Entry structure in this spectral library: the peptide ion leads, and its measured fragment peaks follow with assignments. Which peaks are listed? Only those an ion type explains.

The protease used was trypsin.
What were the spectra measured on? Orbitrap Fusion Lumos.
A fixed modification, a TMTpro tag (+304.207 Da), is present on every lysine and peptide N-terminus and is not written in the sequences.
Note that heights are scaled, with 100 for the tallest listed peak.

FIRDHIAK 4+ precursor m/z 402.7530
110.071[10] <imm(H)>
120.081[2] <imm(F)>
305.214[7] <tag ion>
325.189[5] <b5³⁺>
361.238[4] <b3²⁺>
418.751[100] <b4²⁺>
451.319[41] <y1>
452.282[7] <b1>
478.275[7] <b5-H2O²⁺>
478.769[6] <b5-NH3²⁺>
487.280[98] <b5²⁺>
513.805[1] <y6-NH3²⁺>
522.357[51] <y2>
543.823[2] <b6²⁺>
565.368[2] <b2>
578.858[2] <y7²⁺>
579.341[2] <b7²⁺>
635.441[2] <y3>
836.491[3] <b4>
Match confidence: confident, 99%